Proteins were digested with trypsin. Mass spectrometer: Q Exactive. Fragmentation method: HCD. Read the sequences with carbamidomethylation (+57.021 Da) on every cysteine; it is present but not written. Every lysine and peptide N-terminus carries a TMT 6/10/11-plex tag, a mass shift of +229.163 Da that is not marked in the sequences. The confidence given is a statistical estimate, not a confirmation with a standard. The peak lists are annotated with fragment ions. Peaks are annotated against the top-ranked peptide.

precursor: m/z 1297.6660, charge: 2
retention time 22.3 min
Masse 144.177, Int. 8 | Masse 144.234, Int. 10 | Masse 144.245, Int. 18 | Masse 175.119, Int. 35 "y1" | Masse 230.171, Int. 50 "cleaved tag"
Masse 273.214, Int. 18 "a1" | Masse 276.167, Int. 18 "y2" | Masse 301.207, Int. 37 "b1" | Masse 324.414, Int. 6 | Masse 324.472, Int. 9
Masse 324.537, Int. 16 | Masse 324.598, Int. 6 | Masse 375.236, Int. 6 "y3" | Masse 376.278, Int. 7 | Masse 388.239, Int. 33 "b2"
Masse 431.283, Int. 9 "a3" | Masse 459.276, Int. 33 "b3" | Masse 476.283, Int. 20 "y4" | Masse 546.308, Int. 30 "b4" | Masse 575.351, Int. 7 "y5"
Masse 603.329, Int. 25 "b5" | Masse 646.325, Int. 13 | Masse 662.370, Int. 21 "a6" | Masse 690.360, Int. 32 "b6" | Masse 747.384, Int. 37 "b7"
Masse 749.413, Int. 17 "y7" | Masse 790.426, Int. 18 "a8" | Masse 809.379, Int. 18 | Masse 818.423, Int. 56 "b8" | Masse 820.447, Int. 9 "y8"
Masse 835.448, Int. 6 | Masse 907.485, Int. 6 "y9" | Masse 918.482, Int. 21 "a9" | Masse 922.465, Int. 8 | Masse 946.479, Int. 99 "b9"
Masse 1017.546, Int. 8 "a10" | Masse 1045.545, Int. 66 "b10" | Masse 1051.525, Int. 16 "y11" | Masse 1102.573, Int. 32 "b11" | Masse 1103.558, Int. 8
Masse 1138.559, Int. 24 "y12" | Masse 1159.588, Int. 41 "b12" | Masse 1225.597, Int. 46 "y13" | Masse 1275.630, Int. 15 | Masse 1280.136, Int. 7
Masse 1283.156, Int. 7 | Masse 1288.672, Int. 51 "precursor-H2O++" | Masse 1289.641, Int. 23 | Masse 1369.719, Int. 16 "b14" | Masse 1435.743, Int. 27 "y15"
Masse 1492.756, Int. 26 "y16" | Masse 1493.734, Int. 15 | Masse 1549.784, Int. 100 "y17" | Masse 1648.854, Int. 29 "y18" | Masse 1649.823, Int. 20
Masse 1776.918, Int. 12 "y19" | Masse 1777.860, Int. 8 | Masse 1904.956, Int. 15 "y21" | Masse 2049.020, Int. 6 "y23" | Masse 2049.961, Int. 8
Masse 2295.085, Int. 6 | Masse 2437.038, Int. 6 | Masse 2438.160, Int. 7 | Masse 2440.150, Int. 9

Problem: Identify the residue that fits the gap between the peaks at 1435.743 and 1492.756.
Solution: The residue mass of glycine (G) is 57.021, which matches the gap of 57.013.

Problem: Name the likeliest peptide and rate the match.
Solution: ASASGSGAQVGGPISSGSSASSVTVTR, probability 99%